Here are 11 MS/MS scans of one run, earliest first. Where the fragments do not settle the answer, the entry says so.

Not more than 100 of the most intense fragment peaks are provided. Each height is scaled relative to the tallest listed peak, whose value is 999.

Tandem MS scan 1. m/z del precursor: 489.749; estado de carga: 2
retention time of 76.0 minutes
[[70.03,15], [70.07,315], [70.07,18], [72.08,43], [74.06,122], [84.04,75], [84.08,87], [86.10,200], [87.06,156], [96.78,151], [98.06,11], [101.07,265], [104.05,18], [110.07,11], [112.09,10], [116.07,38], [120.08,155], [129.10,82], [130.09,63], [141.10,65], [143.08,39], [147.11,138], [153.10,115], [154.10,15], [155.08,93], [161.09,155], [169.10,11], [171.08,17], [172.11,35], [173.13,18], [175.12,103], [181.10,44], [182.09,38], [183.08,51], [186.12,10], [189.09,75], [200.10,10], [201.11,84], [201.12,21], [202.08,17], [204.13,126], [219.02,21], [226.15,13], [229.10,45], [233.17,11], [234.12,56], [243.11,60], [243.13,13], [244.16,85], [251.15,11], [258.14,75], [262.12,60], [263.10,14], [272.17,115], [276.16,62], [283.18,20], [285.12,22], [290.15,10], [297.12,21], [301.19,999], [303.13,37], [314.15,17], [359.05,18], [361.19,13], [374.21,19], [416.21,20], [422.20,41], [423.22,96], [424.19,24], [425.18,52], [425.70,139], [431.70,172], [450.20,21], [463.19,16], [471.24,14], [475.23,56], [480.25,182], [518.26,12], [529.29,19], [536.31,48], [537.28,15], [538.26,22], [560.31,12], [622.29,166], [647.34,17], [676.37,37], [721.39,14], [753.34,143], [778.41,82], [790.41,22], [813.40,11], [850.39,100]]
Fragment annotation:
  147.11 y1
  244.16 y2
  416.21 y3
  529.29 y4
  676.37 y5
  790.41 y6
  189.09 b2
  303.13 b3
  450.20 b4
  129.10 y1-H2O
  130.09 y1-NH3
  226.15 y2-H2O
  171.08 b2-H2O
  285.12 b3-H2O
  74.06 a1
  161.09 a2
  422.20 a4
  70.07 imm(P)
  84.08 imm(K-NH3)
  86.10 imm(L/I)
  87.06 imm(N)
  120.08 imm(F)
Potential peptides:
1. TSNFID[Carbamidomethyl]PK (confidence 25%)
2. TSNFIDPK[Carbamidomethyl] (confidence 20%)

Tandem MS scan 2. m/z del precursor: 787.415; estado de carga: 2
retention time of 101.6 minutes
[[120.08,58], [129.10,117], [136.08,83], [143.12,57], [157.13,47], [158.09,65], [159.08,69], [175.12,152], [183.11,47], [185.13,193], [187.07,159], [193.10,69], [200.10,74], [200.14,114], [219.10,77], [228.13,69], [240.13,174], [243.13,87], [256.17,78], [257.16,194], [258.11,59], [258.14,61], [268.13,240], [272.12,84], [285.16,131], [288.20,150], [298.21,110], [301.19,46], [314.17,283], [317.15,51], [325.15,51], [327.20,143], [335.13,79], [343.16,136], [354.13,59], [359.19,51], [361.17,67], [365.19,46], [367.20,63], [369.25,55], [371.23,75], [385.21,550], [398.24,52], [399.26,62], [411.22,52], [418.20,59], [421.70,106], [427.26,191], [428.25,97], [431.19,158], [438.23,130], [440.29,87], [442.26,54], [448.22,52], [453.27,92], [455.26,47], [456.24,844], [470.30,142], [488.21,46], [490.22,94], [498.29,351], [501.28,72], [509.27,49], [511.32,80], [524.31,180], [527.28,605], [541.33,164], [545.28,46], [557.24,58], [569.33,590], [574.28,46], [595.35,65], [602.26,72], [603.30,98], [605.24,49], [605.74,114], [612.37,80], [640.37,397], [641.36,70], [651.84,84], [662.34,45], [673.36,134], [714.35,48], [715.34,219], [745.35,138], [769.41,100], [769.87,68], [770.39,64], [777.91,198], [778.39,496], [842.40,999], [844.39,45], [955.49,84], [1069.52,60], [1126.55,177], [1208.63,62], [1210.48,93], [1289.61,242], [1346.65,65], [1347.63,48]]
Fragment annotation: none made
Potential peptides: no reliable match

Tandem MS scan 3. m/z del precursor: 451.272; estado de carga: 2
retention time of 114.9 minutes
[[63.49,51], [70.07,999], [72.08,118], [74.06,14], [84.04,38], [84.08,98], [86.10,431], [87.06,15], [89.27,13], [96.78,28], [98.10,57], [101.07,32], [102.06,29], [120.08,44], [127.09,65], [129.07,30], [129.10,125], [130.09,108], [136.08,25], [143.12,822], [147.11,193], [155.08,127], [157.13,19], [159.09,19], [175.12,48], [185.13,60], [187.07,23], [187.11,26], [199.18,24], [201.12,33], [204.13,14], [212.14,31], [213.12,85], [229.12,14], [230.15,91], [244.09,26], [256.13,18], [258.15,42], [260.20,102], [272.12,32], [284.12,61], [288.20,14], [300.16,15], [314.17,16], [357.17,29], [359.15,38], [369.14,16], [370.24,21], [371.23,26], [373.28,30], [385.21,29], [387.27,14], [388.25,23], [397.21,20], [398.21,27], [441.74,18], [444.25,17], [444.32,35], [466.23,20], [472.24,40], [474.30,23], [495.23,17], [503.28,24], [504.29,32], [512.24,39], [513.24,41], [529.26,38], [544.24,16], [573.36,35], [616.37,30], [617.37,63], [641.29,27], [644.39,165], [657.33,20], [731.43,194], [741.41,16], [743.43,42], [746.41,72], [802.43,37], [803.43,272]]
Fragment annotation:
  147.11 y1
  260.20 y2
  373.28 y3
  444.32 y4
  573.36 y5
  644.39 y6
  731.43 y7
  258.15 b2
  529.26 b5
  129.10 y1-H2O
  130.09 y1-NH3
  143.12 a1
  230.15 a2
  272.12 internal AEA
  314.17 internal EAL
  359.15 internal SAEA
  385.21 internal AEAL
  84.04 imm(E-H2O)
  84.08 imm(K-NH3)
  86.10 imm(L/I)
  102.06 imm(E)
Potential peptides:
1. [Carbamidomethyl]-LSAEALIK (confidence 85%)
Intensity explained: 46%

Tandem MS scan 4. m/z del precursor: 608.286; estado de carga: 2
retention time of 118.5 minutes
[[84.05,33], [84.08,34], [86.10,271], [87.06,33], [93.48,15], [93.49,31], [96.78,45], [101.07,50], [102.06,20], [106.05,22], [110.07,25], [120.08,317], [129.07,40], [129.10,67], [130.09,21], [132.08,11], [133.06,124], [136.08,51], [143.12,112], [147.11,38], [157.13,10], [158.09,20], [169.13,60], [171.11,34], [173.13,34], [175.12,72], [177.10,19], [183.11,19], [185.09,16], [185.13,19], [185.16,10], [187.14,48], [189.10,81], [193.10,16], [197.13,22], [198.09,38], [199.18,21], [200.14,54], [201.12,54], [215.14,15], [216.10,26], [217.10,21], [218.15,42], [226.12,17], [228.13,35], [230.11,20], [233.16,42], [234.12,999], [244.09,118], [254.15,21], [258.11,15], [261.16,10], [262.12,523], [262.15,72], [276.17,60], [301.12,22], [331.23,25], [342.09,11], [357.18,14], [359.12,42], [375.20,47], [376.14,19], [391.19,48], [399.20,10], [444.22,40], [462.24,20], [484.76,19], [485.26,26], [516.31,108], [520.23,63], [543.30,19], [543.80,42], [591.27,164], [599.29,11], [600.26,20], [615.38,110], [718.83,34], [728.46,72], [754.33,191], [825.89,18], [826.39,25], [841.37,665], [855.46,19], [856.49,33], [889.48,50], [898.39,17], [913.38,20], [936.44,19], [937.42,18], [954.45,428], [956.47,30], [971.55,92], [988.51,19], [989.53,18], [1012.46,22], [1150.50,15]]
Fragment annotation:
  175.12 y1
  262.15 y2
  391.19 y3
  520.23 y4
  591.27 y5
  754.33 y6
  841.37 y7
  954.45 y8
  262.12 b2
  375.20 b3
  462.24 b4
  158.09 y1-NH3
  936.44 y8-H2O
  937.42 y8-NH3
  444.22 b4-H2O
  87.06 a1
  234.12 a2
  173.13 internal IS-CO
  183.11 internal IS-H2O
  201.12 internal IS
  233.16 internal FI-CO
  261.16 internal FI
  84.05 imm(E-H2O)
  86.10 imm(L/I)
  102.06 imm(E)
  120.08 imm(F)
  136.08 imm(Y)
Potential peptides:
1. [Carbamidomethyl]-GFISYAEESR (confidence 60%)

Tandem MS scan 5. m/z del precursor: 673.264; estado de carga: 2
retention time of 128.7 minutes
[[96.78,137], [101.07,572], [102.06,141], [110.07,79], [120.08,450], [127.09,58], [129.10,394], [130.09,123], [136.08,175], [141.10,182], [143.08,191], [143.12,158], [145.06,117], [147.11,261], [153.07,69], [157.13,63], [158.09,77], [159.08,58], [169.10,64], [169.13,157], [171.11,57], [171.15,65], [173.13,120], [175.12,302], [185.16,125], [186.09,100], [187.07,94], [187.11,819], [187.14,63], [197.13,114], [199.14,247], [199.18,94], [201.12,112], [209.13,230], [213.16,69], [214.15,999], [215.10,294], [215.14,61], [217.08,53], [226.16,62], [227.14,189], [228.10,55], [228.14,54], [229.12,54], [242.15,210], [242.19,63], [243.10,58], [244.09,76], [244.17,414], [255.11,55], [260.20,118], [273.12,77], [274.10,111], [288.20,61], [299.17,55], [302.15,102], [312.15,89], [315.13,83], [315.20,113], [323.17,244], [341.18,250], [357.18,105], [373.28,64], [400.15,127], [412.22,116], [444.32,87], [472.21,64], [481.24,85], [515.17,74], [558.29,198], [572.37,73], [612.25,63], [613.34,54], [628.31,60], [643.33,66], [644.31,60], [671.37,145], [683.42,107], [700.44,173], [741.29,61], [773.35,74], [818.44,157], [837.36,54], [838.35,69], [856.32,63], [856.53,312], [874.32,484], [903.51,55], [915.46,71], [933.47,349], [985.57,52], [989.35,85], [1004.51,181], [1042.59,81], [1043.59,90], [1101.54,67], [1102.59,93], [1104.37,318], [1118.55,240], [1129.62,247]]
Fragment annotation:
  400.15 y3
  515.17 y4
  874.32 y7
  989.35 y8
  1104.37 y9
  242.15 b2
  357.18 b3
  472.21 b4
  856.32 y7-H2O
  101.07 a1
  214.15 a2
  102.06 imm(E)
  110.07 imm(H)
  120.08 imm(F)
Potential peptides:
1. [Carbamidomethyl]-ALDDPFDDHED (confidence 55%)

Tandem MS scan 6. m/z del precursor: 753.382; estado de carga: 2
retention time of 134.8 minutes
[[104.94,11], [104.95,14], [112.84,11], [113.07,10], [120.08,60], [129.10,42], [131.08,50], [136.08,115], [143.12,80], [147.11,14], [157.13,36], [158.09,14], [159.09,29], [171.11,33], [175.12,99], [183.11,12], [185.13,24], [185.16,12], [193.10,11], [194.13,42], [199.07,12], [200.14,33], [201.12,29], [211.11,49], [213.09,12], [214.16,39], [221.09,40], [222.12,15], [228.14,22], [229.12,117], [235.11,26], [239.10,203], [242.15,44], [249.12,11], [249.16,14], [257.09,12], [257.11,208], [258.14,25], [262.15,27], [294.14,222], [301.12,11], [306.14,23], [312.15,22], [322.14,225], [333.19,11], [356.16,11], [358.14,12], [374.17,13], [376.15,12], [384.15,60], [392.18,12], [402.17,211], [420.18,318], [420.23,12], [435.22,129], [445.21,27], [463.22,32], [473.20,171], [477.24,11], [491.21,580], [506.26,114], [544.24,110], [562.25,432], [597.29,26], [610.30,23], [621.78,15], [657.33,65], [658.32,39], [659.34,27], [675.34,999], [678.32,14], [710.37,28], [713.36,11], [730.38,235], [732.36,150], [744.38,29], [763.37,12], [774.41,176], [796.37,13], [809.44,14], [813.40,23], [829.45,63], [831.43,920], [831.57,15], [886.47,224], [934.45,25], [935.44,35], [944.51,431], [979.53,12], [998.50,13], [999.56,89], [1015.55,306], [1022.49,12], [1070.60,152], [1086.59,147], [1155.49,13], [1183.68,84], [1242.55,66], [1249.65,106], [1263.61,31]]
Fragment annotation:
  175.12 y1
  262.15 y2
  333.19 y3
  477.24 y5
  774.41 y8
  944.51 y10
  1015.55 y11
  1086.59 y12
  1249.65 y13
  257.11 b2
  420.18 b3
  491.21 b4
  562.25 b5
  675.34 b6
  732.36 b7
  831.43 b8
  158.09 y1-NH3
  658.32 y7-NH3
  239.10 b2-H2O
  402.17 b3-H2O
  473.20 b4-H2O
  544.24 b5-H2O
  657.33 b6-H2O
  229.12 a2
  392.18 a3
  463.22 a4
  744.38 precursor-H2O²⁺
  143.12 internal LG-CO
  157.13 internal AL-CO
  171.11 internal LG
  185.13 internal AL
  235.11 internal YA
  242.15 internal ALG
  306.14 internal YAA
  136.08 imm(Y)
Potential peptides:
1. [Delta:H(2)C(2)]-ETYAALGVPTGSASR (confidence 90%)
Intensity explained: 69%

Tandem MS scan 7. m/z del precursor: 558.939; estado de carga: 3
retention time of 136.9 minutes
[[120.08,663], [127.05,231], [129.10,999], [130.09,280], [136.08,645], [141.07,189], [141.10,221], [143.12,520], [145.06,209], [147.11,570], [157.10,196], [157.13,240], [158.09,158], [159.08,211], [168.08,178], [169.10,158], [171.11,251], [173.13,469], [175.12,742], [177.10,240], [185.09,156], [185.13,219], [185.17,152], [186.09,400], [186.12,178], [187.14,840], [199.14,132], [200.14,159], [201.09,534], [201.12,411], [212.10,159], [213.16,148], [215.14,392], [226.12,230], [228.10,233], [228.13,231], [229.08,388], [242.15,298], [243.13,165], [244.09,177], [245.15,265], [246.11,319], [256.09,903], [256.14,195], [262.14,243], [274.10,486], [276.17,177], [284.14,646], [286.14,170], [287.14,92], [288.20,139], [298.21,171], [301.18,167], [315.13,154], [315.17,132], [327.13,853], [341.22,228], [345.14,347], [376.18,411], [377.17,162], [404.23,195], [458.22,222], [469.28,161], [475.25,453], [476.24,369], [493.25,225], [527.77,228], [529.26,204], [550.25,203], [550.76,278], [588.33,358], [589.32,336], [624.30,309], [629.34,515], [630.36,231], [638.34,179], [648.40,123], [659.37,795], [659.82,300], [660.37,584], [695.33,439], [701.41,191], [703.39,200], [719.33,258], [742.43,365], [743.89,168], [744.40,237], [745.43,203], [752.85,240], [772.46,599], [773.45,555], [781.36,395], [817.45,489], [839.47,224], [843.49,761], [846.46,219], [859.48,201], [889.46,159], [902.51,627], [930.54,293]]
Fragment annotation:
  175.12 y1
  493.25 y8²⁺
  550.76 y9²⁺
  624.30 y10²⁺
  659.82 y11²⁺
  695.33 y12²⁺
  752.85 y13²⁺
  781.36 y14²⁺
  171.11 b2
  286.14 b3
  158.09 y1-NH3
  143.12 a2
  120.08 imm(F)
Potential peptides:
1. LGDAAFDGH[Carbamidomethyl]LNFNAR (confidence 35%)

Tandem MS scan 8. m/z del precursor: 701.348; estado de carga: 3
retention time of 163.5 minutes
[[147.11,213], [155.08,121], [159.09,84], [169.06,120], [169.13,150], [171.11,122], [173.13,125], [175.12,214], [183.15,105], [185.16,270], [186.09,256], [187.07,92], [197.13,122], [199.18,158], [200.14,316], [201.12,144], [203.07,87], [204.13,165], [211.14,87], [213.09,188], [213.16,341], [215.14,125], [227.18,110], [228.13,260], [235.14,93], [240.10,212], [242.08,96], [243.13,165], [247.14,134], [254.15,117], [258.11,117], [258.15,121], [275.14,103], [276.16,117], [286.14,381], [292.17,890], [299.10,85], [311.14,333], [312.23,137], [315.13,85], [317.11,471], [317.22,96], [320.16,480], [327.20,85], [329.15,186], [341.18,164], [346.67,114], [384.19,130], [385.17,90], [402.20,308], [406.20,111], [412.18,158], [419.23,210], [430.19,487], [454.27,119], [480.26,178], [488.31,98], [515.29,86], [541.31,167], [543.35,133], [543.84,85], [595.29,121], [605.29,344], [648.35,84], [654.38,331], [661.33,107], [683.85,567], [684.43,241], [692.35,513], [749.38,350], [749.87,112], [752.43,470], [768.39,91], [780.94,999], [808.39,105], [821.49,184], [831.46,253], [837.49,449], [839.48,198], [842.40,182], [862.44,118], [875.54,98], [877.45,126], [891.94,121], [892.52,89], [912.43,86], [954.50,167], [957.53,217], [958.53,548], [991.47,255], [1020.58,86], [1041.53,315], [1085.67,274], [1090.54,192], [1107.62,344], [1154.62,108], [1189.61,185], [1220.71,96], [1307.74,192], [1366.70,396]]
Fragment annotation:
  147.11 y1
  204.13 y2
  317.22 y3
  454.27 y4
  541.31 y5
  839.48 y8
  954.50 y9
  1041.53 y10
  1154.62 y11
  1366.70 y13
  683.85 y13²⁺
  749.38 y14²⁺
  842.40 y16²⁺
  891.94 y17²⁺
  320.16 b2
  419.23 b3
  605.29 b5
  292.17 a2
  286.14 internal VAD
Potential peptides:
1. [Carbamidomethyl]-VYVADMPDLSDGQLSHIGK (confidence 65%)

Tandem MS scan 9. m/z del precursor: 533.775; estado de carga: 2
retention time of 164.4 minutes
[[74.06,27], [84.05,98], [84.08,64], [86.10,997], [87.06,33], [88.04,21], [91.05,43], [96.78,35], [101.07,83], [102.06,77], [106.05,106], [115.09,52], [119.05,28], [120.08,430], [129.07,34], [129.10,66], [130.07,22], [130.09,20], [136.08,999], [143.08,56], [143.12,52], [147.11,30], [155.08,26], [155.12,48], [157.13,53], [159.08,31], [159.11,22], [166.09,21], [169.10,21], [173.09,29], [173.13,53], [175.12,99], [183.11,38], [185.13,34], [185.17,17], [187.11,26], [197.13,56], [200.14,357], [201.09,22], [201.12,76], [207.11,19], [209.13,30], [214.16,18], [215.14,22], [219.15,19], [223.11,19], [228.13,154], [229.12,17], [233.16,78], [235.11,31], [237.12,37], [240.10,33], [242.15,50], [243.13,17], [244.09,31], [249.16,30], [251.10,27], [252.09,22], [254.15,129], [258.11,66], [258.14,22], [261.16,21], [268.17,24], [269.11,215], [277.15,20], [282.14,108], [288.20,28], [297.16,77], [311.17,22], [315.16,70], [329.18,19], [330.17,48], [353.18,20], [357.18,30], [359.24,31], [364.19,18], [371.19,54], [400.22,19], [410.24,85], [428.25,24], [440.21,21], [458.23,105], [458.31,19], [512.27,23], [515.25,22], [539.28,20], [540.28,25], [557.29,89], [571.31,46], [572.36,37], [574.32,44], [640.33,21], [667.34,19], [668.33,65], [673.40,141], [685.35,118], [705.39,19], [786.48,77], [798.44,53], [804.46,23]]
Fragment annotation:
  106.05 y1
  269.11 y2
  228.13 b2
  315.16 b3
  428.25 b4
  557.29 b5
  685.35 b6
  798.44 b7
  88.04 y1-H2O
  251.10 y2-H2O
  364.19 y3-H2O
  297.16 b3-H2O
  410.24 b4-H2O
  539.28 b5-H2O
  667.34 b6-H2O
  668.33 b6-NH3
  87.06 a1
  200.14 a2
  173.13 internal IS-CO
  183.11 internal IS-H2O
  201.12 internal IS
  214.16 internal QI-CO
  215.14 internal LE-CO
  240.10 internal EQ-H2O
  242.15 internal QI
  243.13 internal LE
  249.16 internal IY-CO
  258.11 internal EQ
  277.15 internal IY
  330.17 internal SLE
  353.18 internal LEQ-H2O
  371.19 internal LEQ
  458.23 internal SLEQ
  84.05 imm(E-H2O)
  86.10 imm(L/I)
  101.07 imm(Q)
  102.06 imm(E)
  136.08 imm(Y)
Potential peptides:
1. [Carbamidomethyl]-GISLEQIYS (confidence 70%)

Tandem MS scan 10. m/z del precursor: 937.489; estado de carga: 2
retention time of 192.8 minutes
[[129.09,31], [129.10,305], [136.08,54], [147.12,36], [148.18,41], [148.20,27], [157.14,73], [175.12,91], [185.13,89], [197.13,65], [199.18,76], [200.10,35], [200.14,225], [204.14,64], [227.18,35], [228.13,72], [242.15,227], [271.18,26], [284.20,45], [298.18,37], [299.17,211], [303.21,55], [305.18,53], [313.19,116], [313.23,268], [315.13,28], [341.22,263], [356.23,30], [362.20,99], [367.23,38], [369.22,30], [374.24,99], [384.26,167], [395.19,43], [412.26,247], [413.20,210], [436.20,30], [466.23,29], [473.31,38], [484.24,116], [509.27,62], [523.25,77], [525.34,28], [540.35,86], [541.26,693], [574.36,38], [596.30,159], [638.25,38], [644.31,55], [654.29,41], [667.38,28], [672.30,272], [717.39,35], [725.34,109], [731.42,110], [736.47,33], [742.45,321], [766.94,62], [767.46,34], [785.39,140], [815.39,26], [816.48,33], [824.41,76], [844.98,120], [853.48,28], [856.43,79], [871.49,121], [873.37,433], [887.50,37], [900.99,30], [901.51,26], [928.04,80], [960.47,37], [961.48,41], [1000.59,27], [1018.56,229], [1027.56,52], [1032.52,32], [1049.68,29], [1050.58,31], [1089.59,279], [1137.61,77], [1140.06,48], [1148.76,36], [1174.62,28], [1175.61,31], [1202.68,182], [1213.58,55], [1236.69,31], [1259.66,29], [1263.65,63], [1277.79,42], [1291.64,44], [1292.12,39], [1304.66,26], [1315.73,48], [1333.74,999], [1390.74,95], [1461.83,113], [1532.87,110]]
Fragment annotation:
  147.12 y1
  374.24 y3
  473.31 y4
  574.36 y5
  742.45 y7
  871.49 y8
  1018.56 y9
  1089.59 y10
  1202.68 y11
  1390.74 y13
  197.13 b2
  298.18 b3
  413.20 b4
  484.24 b5
  541.26 b6
  672.30 b7
  785.39 b8
  856.43 b9
  853.48 y8-H2O
  395.19 b4-H2O
  466.23 b5-H2O
  523.25 b6-H2O
  654.29 b7-H2O
  644.31 a7
  228.13 internal NI
Potential peptides:
1. [Delta:H(2)C(2)]-LGTDAGMLAFEPATVNIK (confidence 90%)
Intensity explained: 33%

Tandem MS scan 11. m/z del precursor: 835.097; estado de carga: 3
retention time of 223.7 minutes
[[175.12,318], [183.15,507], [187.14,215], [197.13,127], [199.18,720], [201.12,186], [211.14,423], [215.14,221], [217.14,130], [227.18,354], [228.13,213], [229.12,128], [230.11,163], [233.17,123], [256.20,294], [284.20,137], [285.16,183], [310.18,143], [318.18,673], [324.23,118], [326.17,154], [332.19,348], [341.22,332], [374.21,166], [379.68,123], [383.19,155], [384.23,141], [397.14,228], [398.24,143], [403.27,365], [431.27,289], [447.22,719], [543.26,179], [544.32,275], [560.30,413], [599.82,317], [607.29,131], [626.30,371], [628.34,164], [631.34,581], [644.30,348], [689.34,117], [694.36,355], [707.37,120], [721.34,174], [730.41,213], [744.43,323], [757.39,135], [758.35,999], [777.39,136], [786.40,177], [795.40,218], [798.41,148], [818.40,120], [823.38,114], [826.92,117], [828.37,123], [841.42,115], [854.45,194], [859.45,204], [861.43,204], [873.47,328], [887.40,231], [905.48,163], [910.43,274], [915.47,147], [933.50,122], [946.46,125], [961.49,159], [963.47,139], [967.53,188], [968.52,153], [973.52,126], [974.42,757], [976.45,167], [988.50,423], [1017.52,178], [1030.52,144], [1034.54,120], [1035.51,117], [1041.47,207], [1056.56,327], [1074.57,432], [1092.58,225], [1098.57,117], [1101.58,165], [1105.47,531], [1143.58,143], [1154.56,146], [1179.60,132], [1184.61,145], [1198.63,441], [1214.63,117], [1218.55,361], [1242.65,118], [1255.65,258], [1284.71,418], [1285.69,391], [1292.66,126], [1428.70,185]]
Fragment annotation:
  310.18 y2
  758.35 y6
  379.68 y6²⁺
  887.40 y7
  974.42 y8
  1105.47 y9
  1218.55 y10
  1428.70 y12
  318.18 b3
  431.27 b4
  973.52 b9
  1074.57 b10
  1284.71 b12
  694.36 y6-CH4SO
  910.43 y8-CH4SO
  1041.47 y9-CH4SO
  1154.56 y10-CH4SO
  1056.56 b10-H2O
  403.27 a4
  324.23 internal IPI
Potential peptides:
1. IGFIPITC[Carbamidomethyl]ATPIIMSEPM[Oxidation]GFYK picked at isotope +1 (confidence 85%)
Intensity explained: 29%

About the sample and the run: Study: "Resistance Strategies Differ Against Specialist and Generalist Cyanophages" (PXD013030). Experimental condition: organism: Synechococcus; treatment: cyanophage infection. Proteolysis: trypsin. The measurements used Q Exactive as the mass spectrometer and HCD for fragmentation.